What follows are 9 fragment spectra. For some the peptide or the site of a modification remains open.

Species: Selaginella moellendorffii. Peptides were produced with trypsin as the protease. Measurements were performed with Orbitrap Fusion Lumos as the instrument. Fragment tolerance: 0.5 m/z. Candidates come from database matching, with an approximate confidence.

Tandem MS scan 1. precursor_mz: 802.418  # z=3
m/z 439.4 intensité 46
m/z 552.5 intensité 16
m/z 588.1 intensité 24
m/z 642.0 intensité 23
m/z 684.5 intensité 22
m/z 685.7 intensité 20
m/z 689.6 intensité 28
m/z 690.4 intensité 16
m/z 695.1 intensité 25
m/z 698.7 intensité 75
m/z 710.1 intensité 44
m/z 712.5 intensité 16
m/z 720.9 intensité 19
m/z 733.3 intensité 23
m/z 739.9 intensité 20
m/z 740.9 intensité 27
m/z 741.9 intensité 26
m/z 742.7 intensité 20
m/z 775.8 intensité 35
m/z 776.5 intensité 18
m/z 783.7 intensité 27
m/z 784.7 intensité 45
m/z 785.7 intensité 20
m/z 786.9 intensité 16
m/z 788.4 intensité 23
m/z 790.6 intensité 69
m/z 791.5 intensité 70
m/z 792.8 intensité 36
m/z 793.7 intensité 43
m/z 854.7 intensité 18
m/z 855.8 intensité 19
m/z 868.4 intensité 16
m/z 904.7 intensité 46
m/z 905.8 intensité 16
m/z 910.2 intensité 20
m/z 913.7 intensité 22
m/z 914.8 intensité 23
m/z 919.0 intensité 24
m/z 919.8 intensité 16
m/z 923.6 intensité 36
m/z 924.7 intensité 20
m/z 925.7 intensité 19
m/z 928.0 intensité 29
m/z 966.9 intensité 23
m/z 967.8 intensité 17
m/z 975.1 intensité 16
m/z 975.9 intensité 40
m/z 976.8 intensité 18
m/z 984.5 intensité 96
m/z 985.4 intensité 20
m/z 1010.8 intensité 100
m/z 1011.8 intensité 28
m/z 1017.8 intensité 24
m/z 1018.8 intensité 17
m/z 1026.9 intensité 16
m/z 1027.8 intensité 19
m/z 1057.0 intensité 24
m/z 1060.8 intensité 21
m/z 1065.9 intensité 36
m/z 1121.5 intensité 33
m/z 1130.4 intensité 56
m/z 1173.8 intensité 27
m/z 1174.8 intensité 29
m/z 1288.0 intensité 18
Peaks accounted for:
439.4: y3 +YEK
552.5: y4 +I
923.6: y7 +DQQ
1010.8: y8 +S
1173.8: y9 +Y
695.1: y11++ +TN
791.5: b7
904.7: b8 +L
1017.8: b9 +L
698.7: b12++ +TNY
928.0: b16++
984.5: b17++ +I
1065.9: b18++ +Y
1130.4: b19++ +E
733.3: b13-H2O++
854.7: b15-H2O++
790.6: b14-H2O++ or y6-H2O
905.8: b8 isotope
924.7: y7 isotope
1011.8: y8 isotope
1018.8: b9 isotope
First choice: IGHQLELLLTNYSDQQIYEK
Posterior probability: 99%
Source protein: Protein-ribulosamine 3-kinase, chloroplastic (SELMODRAFT_272024, D8SZT1)
Taxon: Selaginella moellendorffii
Neutral mass: 2404.232 Da
Order taken from the database: I1-L7, T10-N11, D14-Q16

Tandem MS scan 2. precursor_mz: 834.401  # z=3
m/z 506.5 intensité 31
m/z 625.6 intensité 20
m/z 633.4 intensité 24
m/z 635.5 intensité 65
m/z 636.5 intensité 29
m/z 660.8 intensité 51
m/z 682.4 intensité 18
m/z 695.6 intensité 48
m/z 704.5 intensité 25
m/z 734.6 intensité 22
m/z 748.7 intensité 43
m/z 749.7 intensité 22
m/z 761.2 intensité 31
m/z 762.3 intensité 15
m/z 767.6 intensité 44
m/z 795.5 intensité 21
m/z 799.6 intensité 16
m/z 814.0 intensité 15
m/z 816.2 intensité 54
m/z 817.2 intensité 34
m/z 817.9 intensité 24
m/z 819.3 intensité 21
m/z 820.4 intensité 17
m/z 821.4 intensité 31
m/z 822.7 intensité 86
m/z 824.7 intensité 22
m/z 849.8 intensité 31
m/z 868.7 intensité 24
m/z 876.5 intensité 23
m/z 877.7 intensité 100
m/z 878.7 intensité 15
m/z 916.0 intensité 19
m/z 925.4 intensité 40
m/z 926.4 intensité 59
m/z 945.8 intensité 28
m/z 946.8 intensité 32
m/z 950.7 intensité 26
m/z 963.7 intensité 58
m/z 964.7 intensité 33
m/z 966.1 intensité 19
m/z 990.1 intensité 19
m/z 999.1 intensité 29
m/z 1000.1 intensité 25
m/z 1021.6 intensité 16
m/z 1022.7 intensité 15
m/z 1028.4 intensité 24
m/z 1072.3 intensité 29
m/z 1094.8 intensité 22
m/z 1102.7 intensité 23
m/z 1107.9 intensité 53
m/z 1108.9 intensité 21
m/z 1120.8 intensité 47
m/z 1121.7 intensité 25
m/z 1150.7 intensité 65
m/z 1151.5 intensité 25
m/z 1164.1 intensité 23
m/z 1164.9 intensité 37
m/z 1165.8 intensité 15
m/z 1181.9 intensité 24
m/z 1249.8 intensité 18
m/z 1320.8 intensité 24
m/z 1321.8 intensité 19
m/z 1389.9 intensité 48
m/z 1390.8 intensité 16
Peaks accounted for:
506.5: y4
635.5: y5 +E
748.7: y6 +I
849.8: y7 +T
963.7: y8 +N
1094.8: y9 +M
1181.9: y10 +S
633.4: b6
734.6: b7 +T
821.4: b8 +S
950.7: b9 +E
1021.6: b10 +A
1120.8: b11 +V
1249.8: b12 +E
625.6: b12++
1320.8: b13 +A
660.8: b13++
704.5: b14++ +S
877.7: b17++ +MNT
1072.3: b20++ +IEF
1107.9: b21++ +A
695.6: b14-H2O++
761.2: b15-H2O++
868.7: b17-H2O++
636.5: y5 isotope
749.7: y6 isotope
964.7: y8 isotope
1121.7: b11 isotope
1321.8: b13 isotope
First choice: LADEGFTSEAVEASMNTIEFALR
Posterior probability: 99%
Neutral mass: 2500.181 Da
Order taken from the database: L1-F6, L22-R23

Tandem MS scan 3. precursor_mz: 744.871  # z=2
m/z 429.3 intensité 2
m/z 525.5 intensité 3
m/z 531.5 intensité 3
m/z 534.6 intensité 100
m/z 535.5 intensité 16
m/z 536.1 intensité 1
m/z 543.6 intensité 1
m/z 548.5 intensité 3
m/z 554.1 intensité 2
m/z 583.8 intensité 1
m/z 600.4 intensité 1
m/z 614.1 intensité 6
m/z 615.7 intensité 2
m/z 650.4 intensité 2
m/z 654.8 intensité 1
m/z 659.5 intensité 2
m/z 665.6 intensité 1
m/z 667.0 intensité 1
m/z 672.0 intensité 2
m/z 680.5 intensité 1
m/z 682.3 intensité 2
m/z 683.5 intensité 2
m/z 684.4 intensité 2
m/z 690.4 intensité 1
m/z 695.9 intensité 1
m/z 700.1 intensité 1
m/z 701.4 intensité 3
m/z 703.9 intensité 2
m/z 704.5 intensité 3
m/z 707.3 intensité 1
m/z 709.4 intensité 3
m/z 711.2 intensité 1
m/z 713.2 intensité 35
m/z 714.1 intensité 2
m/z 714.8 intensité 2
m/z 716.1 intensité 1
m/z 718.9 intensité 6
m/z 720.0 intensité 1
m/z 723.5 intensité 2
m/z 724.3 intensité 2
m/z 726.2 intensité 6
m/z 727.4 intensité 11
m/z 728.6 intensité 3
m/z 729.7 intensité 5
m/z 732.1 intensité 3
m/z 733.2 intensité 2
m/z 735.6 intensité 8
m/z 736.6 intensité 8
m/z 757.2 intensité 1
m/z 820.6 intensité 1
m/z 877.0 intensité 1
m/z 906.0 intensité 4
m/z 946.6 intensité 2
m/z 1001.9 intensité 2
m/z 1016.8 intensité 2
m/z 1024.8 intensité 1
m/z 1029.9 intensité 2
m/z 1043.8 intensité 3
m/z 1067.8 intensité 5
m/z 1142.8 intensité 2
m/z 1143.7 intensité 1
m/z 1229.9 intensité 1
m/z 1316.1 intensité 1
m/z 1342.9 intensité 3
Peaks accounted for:
548.5: y11++
614.1: y12++ +M
735.6: b7
946.6: b9 +PN
1043.8: b10 +P
1142.8: b11 +V
1342.9: b13 +SI
525.5: y5-H2O
1143.7: b11 isotope
First choice: M(ox)DMAGGRPNPVSIK
Posterior probability: 80%
Next best: MDM(ox)AGGRPNPVSIK 5%
Neutral mass: 1487.727 Da

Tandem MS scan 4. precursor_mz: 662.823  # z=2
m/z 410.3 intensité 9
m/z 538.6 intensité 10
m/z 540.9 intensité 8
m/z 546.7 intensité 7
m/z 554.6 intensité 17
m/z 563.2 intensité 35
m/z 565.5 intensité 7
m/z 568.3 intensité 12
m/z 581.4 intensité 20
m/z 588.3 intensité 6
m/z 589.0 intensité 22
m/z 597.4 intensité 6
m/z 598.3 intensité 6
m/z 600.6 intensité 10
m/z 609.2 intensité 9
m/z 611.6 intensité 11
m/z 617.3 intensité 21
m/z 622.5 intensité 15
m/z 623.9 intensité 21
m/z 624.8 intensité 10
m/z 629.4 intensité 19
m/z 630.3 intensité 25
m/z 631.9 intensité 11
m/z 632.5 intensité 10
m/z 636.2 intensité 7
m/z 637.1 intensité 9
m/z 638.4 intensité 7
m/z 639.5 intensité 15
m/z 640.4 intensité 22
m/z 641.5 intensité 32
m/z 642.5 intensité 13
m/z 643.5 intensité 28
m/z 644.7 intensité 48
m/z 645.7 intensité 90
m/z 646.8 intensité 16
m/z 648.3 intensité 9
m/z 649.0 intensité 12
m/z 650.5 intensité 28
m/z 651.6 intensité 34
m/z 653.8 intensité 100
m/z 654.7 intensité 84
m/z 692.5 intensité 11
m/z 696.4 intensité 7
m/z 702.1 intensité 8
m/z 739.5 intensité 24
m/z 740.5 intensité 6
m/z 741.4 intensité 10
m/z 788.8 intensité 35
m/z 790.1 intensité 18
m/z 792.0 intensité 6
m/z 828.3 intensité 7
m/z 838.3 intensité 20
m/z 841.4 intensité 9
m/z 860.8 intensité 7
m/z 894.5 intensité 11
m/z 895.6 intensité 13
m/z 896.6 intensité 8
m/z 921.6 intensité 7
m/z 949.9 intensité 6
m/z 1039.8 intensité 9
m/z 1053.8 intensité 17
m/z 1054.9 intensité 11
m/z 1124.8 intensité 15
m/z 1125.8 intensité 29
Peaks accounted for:
611.6: y5
739.5: y7 +AG
895.6: y9 +GV
1053.8: y11 +GT
1124.8: y12 +A
563.2: y12++
650.5: y6-H2O
639.5: b8-H2O
696.4: b9-H2O
653.8: p-H2O++
740.5: y7 isotope
896.6: y9 isotope
1054.9: y11 isotope
First choice: TVAGTGVAGYEDGK
Posterior probability: 90%
Neutral mass: 1323.631 Da
Order taken from the database: T1-V2, G4-T5, G6-V7, A8-G9, Y10-K14

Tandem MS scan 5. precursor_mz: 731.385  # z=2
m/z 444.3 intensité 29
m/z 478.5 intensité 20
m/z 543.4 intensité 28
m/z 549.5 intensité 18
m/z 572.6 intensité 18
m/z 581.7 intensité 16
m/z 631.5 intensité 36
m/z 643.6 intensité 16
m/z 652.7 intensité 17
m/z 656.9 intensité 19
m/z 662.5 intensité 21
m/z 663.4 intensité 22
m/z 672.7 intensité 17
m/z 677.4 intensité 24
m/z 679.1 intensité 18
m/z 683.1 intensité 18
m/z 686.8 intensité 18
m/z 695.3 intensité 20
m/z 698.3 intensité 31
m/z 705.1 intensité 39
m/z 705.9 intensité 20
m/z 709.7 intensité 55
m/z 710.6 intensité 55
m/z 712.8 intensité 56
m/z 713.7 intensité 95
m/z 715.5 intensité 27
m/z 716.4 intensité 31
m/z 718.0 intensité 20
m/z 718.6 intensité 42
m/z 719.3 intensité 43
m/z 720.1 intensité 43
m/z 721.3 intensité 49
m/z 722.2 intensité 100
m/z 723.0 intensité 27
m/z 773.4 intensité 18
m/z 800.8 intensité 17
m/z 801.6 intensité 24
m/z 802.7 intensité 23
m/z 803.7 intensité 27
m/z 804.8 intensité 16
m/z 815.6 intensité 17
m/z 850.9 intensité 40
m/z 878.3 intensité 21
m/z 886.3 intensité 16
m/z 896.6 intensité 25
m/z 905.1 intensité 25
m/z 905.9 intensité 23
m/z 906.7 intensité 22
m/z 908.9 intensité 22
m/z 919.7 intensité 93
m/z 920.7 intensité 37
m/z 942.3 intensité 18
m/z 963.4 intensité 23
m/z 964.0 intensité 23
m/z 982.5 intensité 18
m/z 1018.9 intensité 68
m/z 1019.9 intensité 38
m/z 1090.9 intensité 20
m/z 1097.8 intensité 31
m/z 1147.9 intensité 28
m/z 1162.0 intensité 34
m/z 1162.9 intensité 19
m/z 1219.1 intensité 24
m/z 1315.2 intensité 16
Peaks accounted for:
478.5: y4
549.5: y5 +A
662.5: y6 +L
919.7: y9 +GEA
1018.9: y10 +V
1147.9: y11 +E
1219.1: y12 +A
444.3: b4
543.4: b5 +V
1097.8: b11
896.6: b9-NH3
572.6: a6
722.2: p-H2O++
920.7: y9 isotope
1019.9: y10 isotope
First choice: NEAEVGEALALAFK
Posterior probability: 99%
Neutral mass: 1460.755 Da
Order taken from the database: N1-E2, G6-A8, A12-K14

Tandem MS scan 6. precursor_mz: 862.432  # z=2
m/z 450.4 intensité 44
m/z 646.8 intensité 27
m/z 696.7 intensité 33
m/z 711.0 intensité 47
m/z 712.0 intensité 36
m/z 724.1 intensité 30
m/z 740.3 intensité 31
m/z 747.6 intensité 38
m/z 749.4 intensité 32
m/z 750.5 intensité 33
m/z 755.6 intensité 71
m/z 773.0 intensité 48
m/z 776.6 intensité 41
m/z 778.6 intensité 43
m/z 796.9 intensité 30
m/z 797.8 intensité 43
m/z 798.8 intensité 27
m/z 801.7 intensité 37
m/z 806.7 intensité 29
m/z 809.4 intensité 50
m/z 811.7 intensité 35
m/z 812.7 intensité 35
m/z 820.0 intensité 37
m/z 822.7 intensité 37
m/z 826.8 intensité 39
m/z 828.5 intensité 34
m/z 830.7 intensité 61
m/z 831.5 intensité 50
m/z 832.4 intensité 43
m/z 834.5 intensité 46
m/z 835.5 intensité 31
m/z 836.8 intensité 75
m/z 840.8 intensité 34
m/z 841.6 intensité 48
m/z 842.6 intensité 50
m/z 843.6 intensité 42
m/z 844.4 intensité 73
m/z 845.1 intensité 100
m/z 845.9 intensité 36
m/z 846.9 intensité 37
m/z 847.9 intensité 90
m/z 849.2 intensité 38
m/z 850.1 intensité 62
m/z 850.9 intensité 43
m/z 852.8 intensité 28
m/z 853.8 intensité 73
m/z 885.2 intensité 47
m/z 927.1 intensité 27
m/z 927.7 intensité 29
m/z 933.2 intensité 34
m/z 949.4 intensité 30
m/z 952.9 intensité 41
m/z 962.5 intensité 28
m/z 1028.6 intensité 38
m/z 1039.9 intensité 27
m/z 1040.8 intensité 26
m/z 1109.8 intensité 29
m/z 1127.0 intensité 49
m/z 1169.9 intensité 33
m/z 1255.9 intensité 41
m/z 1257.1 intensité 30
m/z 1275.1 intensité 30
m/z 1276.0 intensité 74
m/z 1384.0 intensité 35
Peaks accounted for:
450.4: y4
696.7: y6 +FV
797.8: y7 +T
1039.9: y9 +NQ
1127.0: y10 +S
1255.9: y11 +E
1384.0: y12 +Q
927.7: b8
1028.6: b9 +T
1275.1: b11 +FV
1109.8: y10-NH3
853.8: p-H2O++
798.8: y7 isotope
1257.1: y11 isotope
First choice: NLLQESNQTFVTSDK
Posterior probability: 95%
Neutral mass: 1722.849 Da
Order taken from the database: N1-L3, N7-Q8, F10-V11, T12-K15

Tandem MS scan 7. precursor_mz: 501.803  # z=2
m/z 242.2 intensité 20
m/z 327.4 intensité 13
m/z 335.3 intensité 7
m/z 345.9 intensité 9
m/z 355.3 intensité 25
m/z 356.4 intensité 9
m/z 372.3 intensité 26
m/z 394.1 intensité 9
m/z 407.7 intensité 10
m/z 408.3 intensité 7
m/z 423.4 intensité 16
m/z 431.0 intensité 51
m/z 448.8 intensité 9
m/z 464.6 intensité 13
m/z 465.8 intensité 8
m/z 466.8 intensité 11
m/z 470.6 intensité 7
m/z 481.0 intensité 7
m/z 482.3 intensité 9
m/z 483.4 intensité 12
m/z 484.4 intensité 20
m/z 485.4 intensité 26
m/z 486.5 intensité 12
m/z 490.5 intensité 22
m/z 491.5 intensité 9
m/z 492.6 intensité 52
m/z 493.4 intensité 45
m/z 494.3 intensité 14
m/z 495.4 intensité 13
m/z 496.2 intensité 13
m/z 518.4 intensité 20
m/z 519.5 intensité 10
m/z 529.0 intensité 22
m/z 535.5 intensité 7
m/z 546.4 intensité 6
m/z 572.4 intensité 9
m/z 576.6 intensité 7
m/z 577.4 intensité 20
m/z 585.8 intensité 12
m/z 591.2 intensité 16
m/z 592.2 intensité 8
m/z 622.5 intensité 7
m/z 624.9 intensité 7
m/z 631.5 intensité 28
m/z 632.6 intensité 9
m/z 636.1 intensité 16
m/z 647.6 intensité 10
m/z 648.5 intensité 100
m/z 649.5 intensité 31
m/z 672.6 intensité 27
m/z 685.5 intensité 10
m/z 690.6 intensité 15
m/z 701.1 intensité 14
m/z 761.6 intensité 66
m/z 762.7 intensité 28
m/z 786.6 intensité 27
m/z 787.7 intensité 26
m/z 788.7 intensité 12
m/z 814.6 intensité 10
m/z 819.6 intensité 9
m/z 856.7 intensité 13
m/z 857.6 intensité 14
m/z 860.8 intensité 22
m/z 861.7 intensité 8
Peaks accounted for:
372.3: y3 +PQK
485.4: y4 +L
648.5: y5 +Y
761.6: y6 +L
860.8: y7 +V
431.0: y7++
242.2: b3 +AAV
355.3: b4 +L
518.4: b5 +Y
631.5: b6 +L
492.6: p-H2O++
486.5: y4 isotope
632.6: b6 isotope
649.5: y5 isotope
762.7: y6 isotope
861.7: y7 isotope
First choice: AAVLYLPQK
Posterior probability: 99%
Neutral mass: 1001.591 Da
Order taken from the database: P7-K9

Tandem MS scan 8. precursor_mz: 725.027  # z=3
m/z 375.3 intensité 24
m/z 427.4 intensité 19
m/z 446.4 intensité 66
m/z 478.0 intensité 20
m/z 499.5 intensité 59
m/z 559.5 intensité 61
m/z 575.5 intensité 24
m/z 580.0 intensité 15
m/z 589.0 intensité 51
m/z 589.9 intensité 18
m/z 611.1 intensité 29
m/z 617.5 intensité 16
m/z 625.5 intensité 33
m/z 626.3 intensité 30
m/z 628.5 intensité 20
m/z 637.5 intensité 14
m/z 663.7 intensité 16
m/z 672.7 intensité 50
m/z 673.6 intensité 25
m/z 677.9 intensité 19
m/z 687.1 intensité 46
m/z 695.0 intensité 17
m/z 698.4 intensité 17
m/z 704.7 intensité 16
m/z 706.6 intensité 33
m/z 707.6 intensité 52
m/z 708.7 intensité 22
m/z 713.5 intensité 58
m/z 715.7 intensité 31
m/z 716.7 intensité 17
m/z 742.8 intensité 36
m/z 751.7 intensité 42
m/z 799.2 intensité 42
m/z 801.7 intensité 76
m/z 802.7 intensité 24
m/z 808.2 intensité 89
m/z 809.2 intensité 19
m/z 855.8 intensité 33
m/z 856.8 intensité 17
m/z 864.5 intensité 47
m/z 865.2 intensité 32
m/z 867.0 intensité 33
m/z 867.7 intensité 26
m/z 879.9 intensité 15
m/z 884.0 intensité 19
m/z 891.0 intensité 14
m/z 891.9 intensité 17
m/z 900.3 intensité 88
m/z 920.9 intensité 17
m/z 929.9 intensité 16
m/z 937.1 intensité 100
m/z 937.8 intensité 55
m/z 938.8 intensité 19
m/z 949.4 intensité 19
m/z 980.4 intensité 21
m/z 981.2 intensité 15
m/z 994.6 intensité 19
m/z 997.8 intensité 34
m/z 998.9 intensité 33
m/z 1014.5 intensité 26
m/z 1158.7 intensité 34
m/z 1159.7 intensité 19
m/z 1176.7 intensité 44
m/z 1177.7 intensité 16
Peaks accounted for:
375.3: y3 +SLR
446.4: y4 +A
559.5: y5 +L
672.7: y6 +L
801.7: y7 +E
997.8: y9 +PV
499.5: y9++
949.4: y17++
1176.7: b10
589.0: b10++
637.5: b11++ +P
687.1: b12++ +V
751.7: b13++ +E
808.2: b14++ +L
864.5: b15++ +L
900.3: b16++ +A
580.0: b10-H2O++
628.5: b11-H2O++
891.0: b16-H2O++
673.6: y6 isotope
802.7: y7 isotope
1177.7: b10 isotope
First choice: EFQVHM(ox)GESDPVELLASLR
Posterior probability: 90%
Source protein: hydroxyacylglutathione hydrolase (SELMODRAFT_149526, D8RSK7)
Taxon: Selaginella moellendorffii
Neutral mass: 2172.059 Da
Order taken from the database: E1-F2, Q3-D10, S17-R19

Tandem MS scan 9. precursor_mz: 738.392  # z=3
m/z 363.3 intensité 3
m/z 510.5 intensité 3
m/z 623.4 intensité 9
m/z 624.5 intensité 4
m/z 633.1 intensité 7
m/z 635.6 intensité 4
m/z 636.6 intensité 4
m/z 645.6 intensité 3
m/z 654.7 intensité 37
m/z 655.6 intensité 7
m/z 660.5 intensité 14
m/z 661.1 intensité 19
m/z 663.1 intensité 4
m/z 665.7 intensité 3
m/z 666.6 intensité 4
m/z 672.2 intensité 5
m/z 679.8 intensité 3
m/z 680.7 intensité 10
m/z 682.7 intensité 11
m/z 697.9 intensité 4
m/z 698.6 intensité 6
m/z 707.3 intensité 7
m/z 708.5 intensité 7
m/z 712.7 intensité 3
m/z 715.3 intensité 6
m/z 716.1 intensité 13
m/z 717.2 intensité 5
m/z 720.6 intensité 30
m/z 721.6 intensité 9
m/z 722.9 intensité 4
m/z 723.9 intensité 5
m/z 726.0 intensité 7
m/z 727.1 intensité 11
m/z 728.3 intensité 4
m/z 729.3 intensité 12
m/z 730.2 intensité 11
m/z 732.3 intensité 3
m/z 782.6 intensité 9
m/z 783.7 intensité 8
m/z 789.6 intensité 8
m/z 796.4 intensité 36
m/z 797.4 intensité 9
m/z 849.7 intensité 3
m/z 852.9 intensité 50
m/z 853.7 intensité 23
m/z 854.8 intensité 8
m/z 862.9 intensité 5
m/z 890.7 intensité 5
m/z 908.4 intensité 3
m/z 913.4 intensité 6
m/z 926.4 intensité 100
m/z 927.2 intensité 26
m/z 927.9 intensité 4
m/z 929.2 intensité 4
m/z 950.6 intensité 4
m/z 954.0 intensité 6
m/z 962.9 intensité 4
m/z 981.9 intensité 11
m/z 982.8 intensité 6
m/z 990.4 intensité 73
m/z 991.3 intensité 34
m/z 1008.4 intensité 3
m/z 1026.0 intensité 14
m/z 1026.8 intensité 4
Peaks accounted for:
682.7: y12++
796.4: y14++ +QV
852.9: y15++ +I
926.4: y16++ +F
660.5: y17+++ +Q
363.3: b3 +YAQ
623.4: b5 +FI
990.4: b17++ or y17++
624.5: b5 isotope
First choice: YAQFIQVVYDSLNKNPVSK
Posterior probability: 99%
Neutral mass: 2212.154 Da
Order taken from the database: Y1-A2, Q6-V7, V8-K19